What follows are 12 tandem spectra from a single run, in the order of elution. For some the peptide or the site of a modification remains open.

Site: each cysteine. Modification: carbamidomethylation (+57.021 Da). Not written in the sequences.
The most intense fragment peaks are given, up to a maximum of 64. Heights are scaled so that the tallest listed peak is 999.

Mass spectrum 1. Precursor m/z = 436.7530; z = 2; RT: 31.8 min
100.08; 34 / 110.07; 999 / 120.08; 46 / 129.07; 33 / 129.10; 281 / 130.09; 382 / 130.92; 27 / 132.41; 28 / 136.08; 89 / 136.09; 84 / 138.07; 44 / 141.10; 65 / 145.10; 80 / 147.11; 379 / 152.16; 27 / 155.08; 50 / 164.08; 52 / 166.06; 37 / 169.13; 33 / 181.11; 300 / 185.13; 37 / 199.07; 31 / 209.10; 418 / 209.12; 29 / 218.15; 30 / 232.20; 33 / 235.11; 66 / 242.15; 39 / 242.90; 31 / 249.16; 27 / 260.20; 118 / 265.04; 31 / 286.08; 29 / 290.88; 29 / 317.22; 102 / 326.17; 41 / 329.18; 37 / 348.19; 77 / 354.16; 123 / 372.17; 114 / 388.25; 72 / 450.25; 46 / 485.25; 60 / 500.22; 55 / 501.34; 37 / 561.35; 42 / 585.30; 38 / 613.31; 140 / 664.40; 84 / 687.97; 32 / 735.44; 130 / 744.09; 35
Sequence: HAYLAGLK
Confidence in the match: 99%
Residues the ladder does not order: none
Interpreted peaks:
* 147.11 = y1
* 260.20 = y2
* 317.22 = y3
* 388.25 = y4
* 501.34 = y5
* 664.40 = y6
* 735.44 = y7
* 209.10 = b2
* 372.17 = b3
* 485.25 = b4
* 613.31 = b6
* 129.10 = y1-H2O
* 130.09 = y1-NH3
* 354.16 = b3-H2O
* 181.11 = a2
* 129.07 = int(AG)
* 185.13 = int(LA)
* 235.11 = int(AY)
* 242.15 = int(LAG)
* 348.19 = int(AYL)
* 110.07 = Imm-H
* 136.08 = Imm-Y

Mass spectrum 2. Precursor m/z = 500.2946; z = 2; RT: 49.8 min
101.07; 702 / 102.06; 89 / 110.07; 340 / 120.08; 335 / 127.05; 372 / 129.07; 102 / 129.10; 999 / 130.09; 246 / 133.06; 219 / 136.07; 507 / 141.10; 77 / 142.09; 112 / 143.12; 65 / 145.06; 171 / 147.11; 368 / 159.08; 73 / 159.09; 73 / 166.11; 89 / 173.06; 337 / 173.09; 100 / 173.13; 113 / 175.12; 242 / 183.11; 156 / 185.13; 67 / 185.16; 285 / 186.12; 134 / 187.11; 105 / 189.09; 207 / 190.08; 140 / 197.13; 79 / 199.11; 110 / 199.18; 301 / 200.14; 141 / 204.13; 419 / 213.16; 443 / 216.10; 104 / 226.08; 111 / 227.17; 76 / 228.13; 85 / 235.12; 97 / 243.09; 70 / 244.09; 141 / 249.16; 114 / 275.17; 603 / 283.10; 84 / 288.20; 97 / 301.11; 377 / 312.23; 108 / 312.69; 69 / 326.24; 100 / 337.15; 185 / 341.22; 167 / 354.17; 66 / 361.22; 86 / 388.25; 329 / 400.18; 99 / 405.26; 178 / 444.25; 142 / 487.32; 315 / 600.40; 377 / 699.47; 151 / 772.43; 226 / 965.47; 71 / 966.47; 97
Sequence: GDQVIVIAGK
Confidence in the match: 99%
Residues the ladder does not order: G1-D2
Interpreted peaks:
* 147.11 = y1
* 204.13 = y2
* 275.17 = y3
* 388.25 = y4
* 487.32 = y5
* 600.40 = y6
* 699.47 = y7
* 173.06 = b2
* 301.11 = b3
* 400.18 = b4
* 129.10 = y1-H2O
* 130.09 = y1-NH3
* 186.12 = y2-H2O
* 187.11 = y2-NH3
* 283.10 = b3-H2O
* 145.06 = a2
* 312.23 = int(VIV)
* 326.24 = int(IVI)
* 341.22 = int(QVI)
* 101.07 = Imm-Q

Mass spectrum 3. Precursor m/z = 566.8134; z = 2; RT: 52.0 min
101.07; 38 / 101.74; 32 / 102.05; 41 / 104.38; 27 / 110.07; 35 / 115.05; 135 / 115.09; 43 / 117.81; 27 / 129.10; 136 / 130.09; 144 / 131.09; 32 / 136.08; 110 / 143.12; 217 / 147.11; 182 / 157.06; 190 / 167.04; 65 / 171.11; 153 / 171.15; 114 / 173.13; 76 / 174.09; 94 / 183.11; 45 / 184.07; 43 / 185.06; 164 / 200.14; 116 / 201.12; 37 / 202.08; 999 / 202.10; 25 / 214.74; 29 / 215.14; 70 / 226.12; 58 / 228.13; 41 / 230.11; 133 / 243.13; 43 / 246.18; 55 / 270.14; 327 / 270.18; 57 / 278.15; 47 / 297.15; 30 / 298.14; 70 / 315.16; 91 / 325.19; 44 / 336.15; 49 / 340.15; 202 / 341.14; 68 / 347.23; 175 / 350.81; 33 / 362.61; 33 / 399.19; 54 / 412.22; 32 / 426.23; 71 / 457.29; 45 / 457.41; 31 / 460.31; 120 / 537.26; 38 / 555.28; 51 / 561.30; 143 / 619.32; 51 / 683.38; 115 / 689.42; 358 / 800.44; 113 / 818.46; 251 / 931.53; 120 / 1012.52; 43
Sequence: SNLETQLTVK
Confidence in the match: 50%
Runners-up: SNLETQITVK (confidence 50%)
Interpreted peaks (best match):
* 147.11 = y1
* 246.18 = y2
* 347.23 = y3
* 460.31 = y4
* 689.42 = y6
* 818.46 = y7
* 931.53 = y8
* 202.08 = b2
* 315.16 = b3
* 129.10 = y1-H2O
* 130.09 = y1-NH3
* 800.44 = y7-H2O
* 184.07 = b2-H2O
* 185.06 = b2-NH3
* 297.15 = b3-H2O
* 298.14 = b3-NH3
* 174.09 = a2
* 173.13 = int(TV-CO)
* 183.11 = int(TV-H2O)
* 200.14 = int(NL-CO)
* 201.12 = int(TV)
* 215.14 = int(LT)
* 228.13 = int(NL)
* 230.11 = int(TQ)
* 243.13 = int(LE)
* 101.07 = Imm-Q
* 102.05 = Imm-E

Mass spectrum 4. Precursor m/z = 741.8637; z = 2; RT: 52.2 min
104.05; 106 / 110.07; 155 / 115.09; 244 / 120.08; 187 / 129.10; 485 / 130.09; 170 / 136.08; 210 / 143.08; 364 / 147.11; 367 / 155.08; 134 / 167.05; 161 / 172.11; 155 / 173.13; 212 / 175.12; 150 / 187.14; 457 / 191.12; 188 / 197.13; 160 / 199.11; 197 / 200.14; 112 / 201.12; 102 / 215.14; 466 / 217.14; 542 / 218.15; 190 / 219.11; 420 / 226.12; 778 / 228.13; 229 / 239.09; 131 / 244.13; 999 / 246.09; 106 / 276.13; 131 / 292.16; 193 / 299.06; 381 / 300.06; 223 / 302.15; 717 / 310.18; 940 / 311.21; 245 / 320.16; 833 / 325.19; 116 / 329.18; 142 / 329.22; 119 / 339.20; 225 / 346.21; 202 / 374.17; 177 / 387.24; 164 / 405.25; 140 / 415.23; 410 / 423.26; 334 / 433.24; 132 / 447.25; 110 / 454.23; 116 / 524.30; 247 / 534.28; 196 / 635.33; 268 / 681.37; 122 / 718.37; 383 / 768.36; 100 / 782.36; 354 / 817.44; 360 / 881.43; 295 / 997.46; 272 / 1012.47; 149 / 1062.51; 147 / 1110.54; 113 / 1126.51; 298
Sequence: AATLNMVM[Oxidation]TSTGAAK
Confidence in the match: 99%
Residues the ladder does not order: G12-A13
Interpreted peaks:
* 147.11 = y1
* 218.15 = y2
* 346.21 = y4
* 447.25 = y5
* 534.28 = y6
* 635.33 = y7
* 782.36 = y8
* 881.43 = y9
* 1012.47 = y10
* 1126.51 = y11
* 143.08 = b2
* 244.13 = b3
* 129.10 = y1-H2O
* 130.09 = y1-NH3
* 200.14 = y2-H2O
* 201.12 = y2-NH3
* 329.18 = y4-NH3
* 718.37 = y8-CH4SO
* 817.44 = y9-CH4SO
* 1062.51 = y11-CH4SO
* 226.12 = b3-H2O
* 339.20 = b4-H2O
* 454.23 = b5-NH3
* 115.09 = a2
* 104.05 = Imm-M

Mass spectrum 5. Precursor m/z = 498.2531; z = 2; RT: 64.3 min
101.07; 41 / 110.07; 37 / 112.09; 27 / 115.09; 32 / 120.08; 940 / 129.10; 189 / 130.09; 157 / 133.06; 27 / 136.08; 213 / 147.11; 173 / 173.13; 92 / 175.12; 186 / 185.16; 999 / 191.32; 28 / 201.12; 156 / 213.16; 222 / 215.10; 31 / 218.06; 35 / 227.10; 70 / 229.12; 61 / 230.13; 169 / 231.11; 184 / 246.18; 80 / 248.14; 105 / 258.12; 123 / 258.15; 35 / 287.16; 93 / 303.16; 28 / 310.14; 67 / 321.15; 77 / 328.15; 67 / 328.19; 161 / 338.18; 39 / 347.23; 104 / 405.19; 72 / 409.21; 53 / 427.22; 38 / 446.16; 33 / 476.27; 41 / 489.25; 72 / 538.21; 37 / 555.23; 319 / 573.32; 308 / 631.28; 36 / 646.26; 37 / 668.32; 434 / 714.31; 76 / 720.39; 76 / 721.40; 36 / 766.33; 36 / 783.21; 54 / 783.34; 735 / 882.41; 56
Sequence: LVDLGCYR
Confidence in the match: 99%
Residues the ladder does not order: G5-C6
Interpreted peaks:
* 175.12 = y1
* 338.18 = y2
* 555.23 = y4
* 668.32 = y5
* 783.34 = y6
* 882.41 = y7
* 213.16 = b2
* 328.19 = b3
* 321.15 = y2-NH3
* 538.21 = y4-NH3
* 766.33 = y6-NH3
* 185.16 = a2
* 201.12 = int(DL-CO)
* 215.10 = int(VD)
* 218.06 = int(GC)
* 229.12 = int(DL)
* 112.09 = Imm-R-NH3
* 136.08 = Imm-Y

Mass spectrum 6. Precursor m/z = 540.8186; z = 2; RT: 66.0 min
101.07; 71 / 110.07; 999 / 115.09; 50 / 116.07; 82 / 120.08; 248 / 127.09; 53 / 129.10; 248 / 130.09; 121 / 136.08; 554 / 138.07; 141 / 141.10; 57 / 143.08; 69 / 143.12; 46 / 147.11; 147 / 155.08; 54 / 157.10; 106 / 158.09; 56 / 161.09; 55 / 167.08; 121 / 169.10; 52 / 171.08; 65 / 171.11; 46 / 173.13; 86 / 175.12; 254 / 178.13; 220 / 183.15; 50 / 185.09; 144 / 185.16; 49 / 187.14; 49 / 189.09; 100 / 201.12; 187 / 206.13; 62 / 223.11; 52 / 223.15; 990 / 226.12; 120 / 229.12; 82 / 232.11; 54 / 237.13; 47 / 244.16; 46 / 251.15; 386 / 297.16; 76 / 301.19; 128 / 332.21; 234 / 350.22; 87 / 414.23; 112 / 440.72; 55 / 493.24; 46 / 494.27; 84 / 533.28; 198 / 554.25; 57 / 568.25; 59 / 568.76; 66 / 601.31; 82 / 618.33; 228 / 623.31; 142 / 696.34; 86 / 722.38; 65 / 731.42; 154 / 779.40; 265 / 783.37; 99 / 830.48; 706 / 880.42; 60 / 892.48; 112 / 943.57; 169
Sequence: HIVLPQAFR
Confidence in the match: 99%
Residues the ladder does not order: P5-F8
Interpreted peaks:
* 175.12 = y1
* 618.33 = y5
* 731.42 = y6
* 830.48 = y7
* 943.57 = y8
* 251.15 = b2
* 350.22 = b3
* 158.09 = y1-NH3
* 601.31 = y5-NH3
* 332.21 = b3-H2O
* 223.15 = a2
* 226.12 = int(PQ)
* 297.16 = int(PQA)
* 101.07 = Imm-Q
* 110.07 = Imm-H
* 120.08 = Imm-F

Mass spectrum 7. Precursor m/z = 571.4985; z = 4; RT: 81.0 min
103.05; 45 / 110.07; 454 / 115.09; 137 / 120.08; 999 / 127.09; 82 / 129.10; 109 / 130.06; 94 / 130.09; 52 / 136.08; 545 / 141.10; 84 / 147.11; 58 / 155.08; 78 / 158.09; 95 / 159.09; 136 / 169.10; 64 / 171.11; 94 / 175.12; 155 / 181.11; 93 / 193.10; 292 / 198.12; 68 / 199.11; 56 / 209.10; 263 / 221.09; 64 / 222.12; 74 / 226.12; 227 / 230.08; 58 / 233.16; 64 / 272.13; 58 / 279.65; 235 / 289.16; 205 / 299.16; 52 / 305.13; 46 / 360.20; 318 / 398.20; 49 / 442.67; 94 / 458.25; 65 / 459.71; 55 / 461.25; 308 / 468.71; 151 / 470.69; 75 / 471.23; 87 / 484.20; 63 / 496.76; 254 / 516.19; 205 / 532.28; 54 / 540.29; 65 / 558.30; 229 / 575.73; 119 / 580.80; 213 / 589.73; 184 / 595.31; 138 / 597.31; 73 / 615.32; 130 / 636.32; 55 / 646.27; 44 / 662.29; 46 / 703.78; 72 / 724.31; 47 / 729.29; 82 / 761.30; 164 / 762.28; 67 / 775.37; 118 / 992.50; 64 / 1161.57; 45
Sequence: HANYTHCM[Oxidation]FLDDFGPTAGGR
Confidence in the match: 99%
Residues the ladder does not order: H1-A2, N3-H6
Interpreted peaks:
* 175.12 = y1
* 289.16 = y3
* 360.20 = y4
* 461.25 = y5
* 558.30 = y6
* 279.65 = y6²⁺
* 615.32 = y7
* 209.10 = b2
* 724.31 = b6
* 442.67 = b7²⁺
* 516.19 = b8²⁺
* 589.73 = b9²⁺
* 646.27 = b10²⁺
* 703.78 = b11²⁺
* 761.30 = b12²⁺
* 158.09 = y1-NH3
* 272.13 = y3-NH3
* 222.12 = y5-H2O²⁺
* 540.29 = y6-H2O
* 597.31 = y7-H2O
* 299.16 = y7-H2O²⁺
* 305.13 = b3-H2O
* 181.11 = a2
* 127.09 = int(GP-CO)
* 155.08 = int(GP)
* 171.11 = int(PT-CO)
* 199.11 = int(PT)
* 110.07 = Imm-H
* 120.08 = Imm-F
* 136.08 = Imm-Y

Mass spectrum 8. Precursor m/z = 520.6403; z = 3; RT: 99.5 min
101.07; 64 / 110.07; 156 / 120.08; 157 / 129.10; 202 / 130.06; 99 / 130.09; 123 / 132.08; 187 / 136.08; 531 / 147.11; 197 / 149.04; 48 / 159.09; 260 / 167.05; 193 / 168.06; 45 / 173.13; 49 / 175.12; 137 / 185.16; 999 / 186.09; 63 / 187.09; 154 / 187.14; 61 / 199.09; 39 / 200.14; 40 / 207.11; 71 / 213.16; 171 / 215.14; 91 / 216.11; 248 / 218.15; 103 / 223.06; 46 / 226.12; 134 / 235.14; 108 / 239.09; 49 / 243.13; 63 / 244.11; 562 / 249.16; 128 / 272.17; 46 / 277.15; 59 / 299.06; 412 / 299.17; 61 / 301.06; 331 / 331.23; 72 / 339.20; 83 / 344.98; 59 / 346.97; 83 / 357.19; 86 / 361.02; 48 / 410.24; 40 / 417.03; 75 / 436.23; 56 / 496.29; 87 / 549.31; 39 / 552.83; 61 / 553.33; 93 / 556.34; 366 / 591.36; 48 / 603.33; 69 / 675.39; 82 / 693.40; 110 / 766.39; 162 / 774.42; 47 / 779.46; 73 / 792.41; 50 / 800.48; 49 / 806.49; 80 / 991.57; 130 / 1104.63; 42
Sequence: VIGWLGQLHPQIAK
Confidence in the match: 99%
Residues the ladder does not order: V1-I2, G3-W4, G6-Q7, P10-Q11
Interpreted peaks:
* 147.11 = y1
* 218.15 = y2
* 331.23 = y3
* 556.34 = y5
* 693.40 = y6
* 806.49 = y7
* 991.57 = y9
* 496.29 = y9²⁺
* 552.83 = y10²⁺
* 213.16 = b2
* 129.10 = y1-H2O
* 130.09 = y1-NH3
* 200.14 = y2-H2O
* 185.16 = a2
* 299.17 = int(LGQ)
* 339.20 = int(PQI)
* 357.19 = int(IGW)
* 410.24 = int(PQIA)
* 436.23 = int(GQLH)
* 101.07 = Imm-Q
* 110.07 = Imm-H
* 159.09 = Imm-W

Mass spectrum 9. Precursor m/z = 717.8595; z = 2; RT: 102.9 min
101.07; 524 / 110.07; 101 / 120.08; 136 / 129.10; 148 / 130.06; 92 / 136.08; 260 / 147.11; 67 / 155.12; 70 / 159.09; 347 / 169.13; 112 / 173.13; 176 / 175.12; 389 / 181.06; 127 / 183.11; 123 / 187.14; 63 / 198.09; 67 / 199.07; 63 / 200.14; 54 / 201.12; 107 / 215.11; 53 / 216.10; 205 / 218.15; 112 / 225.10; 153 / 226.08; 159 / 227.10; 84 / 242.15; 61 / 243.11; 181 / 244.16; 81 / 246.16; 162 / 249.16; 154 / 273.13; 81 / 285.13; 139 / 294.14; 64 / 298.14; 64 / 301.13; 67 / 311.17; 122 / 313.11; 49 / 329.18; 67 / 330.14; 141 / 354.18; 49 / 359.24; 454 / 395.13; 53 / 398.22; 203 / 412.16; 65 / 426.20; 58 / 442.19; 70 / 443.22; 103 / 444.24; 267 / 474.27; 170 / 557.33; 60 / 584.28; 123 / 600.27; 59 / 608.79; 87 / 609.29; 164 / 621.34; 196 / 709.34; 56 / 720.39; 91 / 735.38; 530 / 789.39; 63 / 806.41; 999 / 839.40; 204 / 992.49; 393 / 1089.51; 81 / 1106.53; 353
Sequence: LSQNWANFDLAR
Confidence in the match: 99%
Residues the ladder does not order: L1-S2
Interpreted peaks:
* 175.12 = y1
* 246.16 = y2
* 359.24 = y3
* 474.27 = y4
* 621.34 = y5
* 735.38 = y6
* 806.41 = y7
* 992.49 = y8
* 1106.53 = y9
* 201.12 = b2
* 329.18 = b3
* 443.22 = b4
* 789.39 = y7-NH3
* 1089.51 = y9-NH3
* 608.79 = y10-H2O²⁺
* 609.29 = y10-NH3²⁺
* 183.11 = b2-H2O
* 311.17 = b3-H2O
* 426.20 = b4-NH3
* 173.13 = a2
* 709.34 = p-NH3²⁺
* 198.09 = int(SQ-H2O)
* 215.11 = int(QN-CO)
* 216.10 = int(SQ)
* 243.11 = int(QN)
* 273.13 = int(NW-CO)
* 301.13 = int(NW)
* 330.14 = int(SQN)
* 101.07 = Imm-Q
* 120.08 = Imm-F
* 159.09 = Imm-W

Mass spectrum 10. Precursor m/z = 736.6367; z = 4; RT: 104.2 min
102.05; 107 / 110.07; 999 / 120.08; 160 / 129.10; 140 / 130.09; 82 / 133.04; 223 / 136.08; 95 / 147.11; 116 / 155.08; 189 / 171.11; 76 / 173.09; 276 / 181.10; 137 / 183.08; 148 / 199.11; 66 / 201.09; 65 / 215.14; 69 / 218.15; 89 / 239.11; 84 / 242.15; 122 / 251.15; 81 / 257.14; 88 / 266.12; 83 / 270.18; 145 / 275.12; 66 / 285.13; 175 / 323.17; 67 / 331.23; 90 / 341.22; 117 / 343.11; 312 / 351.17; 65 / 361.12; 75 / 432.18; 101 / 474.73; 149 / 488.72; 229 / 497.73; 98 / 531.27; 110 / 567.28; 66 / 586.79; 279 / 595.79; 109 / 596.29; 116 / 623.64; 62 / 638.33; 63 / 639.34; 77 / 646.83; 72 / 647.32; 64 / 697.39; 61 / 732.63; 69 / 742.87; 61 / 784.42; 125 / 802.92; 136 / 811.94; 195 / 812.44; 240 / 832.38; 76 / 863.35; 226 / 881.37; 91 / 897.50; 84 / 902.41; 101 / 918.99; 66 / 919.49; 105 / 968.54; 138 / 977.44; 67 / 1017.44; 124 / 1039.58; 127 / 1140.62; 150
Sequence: EACVFHHLITLPTFHTAALSTHQLAK
Confidence in the match: 99%
Residues the ladder does not order: E1-A2, V4-H7, T10-L11, P12-F14, T21-Q23
Interpreted peaks:
* 147.11 = y1
* 218.15 = y2
* 331.23 = y3
* 697.39 = y6
* 784.42 = y7
* 897.50 = y8
* 968.54 = y9
* 1039.58 = y10
* 1140.62 = y11
* 639.34 = y12²⁺
* 811.94 = y15²⁺
* 918.99 = y17²⁺
* 201.09 = b2
* 361.12 = b3
* 881.37 = b7
* 497.73 = b8²⁺
* 129.10 = y1-H2O
* 130.09 = y1-NH3
* 802.92 = y15-H2O²⁺
* 183.08 = b2-H2O
* 343.11 = b3-H2O
* 863.35 = b7-H2O
* 432.18 = b7-H2O²⁺
* 488.72 = b8-H2O²⁺
* 595.79 = b10-H2O²⁺
* 102.05 = a1
* 173.09 = a2
* 171.11 = int(PT-CO)
* 181.10 = int(PT-H2O)
* 199.11 = int(PT)
* 215.14 = int(IT)
* 239.11 = int(HT)
* 242.15 = int(QL)
* 251.15 = int(HL)
* 257.14 = int(FH-CO)
* 266.12 = int(HQ)
* 275.12 = int(HH)
* 285.13 = int(FH)
* 110.07 = Imm-H
* 120.08 = Imm-F
* 133.04 = Imm-C(cam)
* 596.29 = b10-H2O²⁺+i
* 812.44 = y15²⁺+i
* 919.49 = y17²⁺+i

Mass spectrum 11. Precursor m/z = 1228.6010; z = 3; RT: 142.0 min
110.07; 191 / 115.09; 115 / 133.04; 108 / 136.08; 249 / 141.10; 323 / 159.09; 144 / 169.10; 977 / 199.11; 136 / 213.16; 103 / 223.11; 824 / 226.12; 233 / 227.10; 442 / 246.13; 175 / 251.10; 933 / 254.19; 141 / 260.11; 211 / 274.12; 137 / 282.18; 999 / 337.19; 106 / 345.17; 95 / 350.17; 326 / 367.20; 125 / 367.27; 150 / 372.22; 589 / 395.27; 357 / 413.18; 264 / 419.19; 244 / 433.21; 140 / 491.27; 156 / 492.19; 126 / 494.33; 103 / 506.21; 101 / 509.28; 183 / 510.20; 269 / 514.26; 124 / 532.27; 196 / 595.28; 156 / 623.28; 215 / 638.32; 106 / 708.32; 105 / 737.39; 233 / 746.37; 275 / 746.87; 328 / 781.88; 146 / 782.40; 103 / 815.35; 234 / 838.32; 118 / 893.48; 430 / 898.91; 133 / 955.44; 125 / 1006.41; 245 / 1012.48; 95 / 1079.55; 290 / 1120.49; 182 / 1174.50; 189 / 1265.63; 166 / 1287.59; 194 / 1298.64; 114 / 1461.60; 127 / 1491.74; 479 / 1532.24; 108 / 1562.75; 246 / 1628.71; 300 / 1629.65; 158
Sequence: SYVCLPESASHDNPAPAILVAPEWWGVVEHPQK
Confidence in the match: 99%
Residues the ladder does not order: S1-Y2, P6-A15, P16-A17, L19-V20, P22-E23, G26-V27, P31-K33
Interpreted peaks:
* 372.22 = y3
* 509.28 = y4
* 638.32 = y5
* 737.39 = y6
* 893.48 = y8
* 1079.55 = y9
* 1265.63 = y10
* 1491.74 = y12
* 746.37 = y12²⁺
* 1562.75 = y13
* 781.88 = y13²⁺
* 251.10 = b2
* 350.17 = b3
* 510.20 = b4
* 623.28 = b5
* 1628.71 = b15
* 898.91 = b17²⁺
* 955.44 = b18²⁺
* 491.27 = y4-H2O
* 492.19 = b4-H2O
* 223.11 = a2
* 595.28 = a5
* 141.10 = int(PA-CO)
* 169.10 = int(PA)
* 199.11 = int(PE-CO)
* 213.16 = int(LV)
* 226.12 = int(PQ)
* 227.10 = int(PE)
* 246.13 = int(CL-CO)
* 260.11 = int(VC)
* 274.12 = int(CL)
* 282.18 = int(PAI)
* 337.19 = int(PAPA)
* 395.27 = int(PAIL)
* 413.18 = int(PEW)
* 494.33 = int(PAILV)
* 110.07 = Imm-H
* 133.04 = Imm-C(cam)
* 136.08 = Imm-Y
* 159.09 = Imm-W
* 746.87 = y12²⁺+i

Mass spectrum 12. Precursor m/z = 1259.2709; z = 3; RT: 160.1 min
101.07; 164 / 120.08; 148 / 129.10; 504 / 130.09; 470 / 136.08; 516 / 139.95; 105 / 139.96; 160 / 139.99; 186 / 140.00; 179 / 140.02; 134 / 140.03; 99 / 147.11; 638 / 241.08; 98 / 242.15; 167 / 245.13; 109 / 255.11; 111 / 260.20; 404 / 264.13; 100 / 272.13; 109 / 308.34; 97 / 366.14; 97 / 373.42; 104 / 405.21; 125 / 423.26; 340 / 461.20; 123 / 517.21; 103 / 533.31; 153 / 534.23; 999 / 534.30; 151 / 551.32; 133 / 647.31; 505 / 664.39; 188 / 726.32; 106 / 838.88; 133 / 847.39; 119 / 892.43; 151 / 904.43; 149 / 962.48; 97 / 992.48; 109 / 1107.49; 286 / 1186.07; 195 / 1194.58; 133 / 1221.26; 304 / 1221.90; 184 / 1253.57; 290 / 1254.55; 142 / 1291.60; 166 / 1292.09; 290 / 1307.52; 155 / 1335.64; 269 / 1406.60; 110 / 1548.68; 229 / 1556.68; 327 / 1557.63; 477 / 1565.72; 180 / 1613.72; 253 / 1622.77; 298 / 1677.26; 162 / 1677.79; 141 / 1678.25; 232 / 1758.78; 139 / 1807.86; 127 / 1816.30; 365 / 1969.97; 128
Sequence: DRFDLPFSDTQLEELPFYRPDENSAEIQYLK
Confidence in the match: 90%
Residues the ladder does not order: D1-R2, F3-D4, P6-E14, P16-D21, E22-E26
Interpreted peaks:
* 147.11 = y1
* 260.20 = y2
* 423.26 = y3
* 551.32 = y4
* 664.39 = y5
* 1969.97 = y16
* 272.13 = b2
* 534.23 = b4
* 647.31 = b5
* 847.39 = b14²⁺
* 1291.60 = b21²⁺
* 129.10 = y1-H2O
* 130.09 = y1-NH3
* 533.31 = y4-H2O
* 255.11 = b2-NH3
* 517.21 = b4-NH3
* 838.88 = b14-NH3²⁺
* 405.21 = int(IQY)
* 101.07 = Imm-Q
* 120.08 = Imm-F
* 136.08 = Imm-Y
* 1292.09 = b21²⁺+i

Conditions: The peptides come from proteins digested with trypsin. For these measurements the instrument was Q Exactive and fragmentation was done by HCD.